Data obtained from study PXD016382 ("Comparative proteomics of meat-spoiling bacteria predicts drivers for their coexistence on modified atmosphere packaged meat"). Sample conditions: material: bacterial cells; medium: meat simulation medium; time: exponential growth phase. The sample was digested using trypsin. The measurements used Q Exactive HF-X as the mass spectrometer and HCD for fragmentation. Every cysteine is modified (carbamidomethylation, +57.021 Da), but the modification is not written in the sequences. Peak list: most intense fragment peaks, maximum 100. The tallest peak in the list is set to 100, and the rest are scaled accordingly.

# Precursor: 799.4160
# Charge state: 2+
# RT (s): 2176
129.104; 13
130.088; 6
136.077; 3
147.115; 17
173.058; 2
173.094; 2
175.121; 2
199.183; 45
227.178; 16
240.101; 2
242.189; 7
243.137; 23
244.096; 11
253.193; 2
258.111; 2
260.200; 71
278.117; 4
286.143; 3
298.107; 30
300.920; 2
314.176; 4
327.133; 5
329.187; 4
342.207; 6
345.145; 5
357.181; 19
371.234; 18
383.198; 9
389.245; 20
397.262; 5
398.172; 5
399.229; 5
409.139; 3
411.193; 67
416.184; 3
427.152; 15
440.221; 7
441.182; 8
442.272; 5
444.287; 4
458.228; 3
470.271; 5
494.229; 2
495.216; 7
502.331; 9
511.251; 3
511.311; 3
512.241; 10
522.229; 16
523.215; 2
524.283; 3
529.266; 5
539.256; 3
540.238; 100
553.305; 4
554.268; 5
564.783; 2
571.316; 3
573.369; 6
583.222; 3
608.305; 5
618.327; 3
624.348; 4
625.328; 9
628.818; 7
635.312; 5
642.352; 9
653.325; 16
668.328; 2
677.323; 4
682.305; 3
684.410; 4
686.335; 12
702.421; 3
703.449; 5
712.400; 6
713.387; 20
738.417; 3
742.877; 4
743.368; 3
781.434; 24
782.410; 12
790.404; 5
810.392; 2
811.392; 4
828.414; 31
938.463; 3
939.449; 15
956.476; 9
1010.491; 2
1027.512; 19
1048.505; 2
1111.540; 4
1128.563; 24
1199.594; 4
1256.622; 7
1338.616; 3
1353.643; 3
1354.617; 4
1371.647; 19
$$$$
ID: IIDGATAQN(deam)AMNHIK
Probability: 98%
Modifications: deamidation on N9; Formula: C67H112N20O23S; Monoisotopic mass: 1596.7930 Da; Error: +15.3 ppm; Explained intensity: 49%
Annotated peaks: 129.104 -> y1-18, 130.088 -> y1-17, 147.115 -> y1, 199.183 -> a2, 227.178 -> b2, 242.189 -> y2-18, 244.096 -> int DGA, 260.200 -> y2, 286.143 -> int IDG, 342.207 -> b3, 345.145 -> int DGAT, 357.181 -> int IDGA, 371.234 -> a4, 397.262 -> y3, 399.229 -> b4, 416.184 -> int TAQN(deam), 442.272 -> a5, 470.271 -> b5, 511.311 -> y4, 553.305 -> b6-18, 564.783 -> y10^2, 571.316 -> b6, 624.348 -> b7-18, 628.818 -> y12^2, 642.352 -> b7, 677.323 -> y13-18^2, 686.335 -> y13^2, 713.387 -> y6, 742.877 -> y14^2, 790.404 -> p-18^2, 811.392 -> y7-17, 828.414 -> y7, 938.463 -> b10-18, 939.449 -> b10-17, 956.476 -> b10, 1010.491 -> y9-17, 1027.512 -> y9, 1111.540 -> y10-17, 1128.563 -> y10, 1199.594 -> y11, 1256.622 -> y12, 1353.643 -> y13-18, 1354.617 -> y13-17, 1371.647 -> y13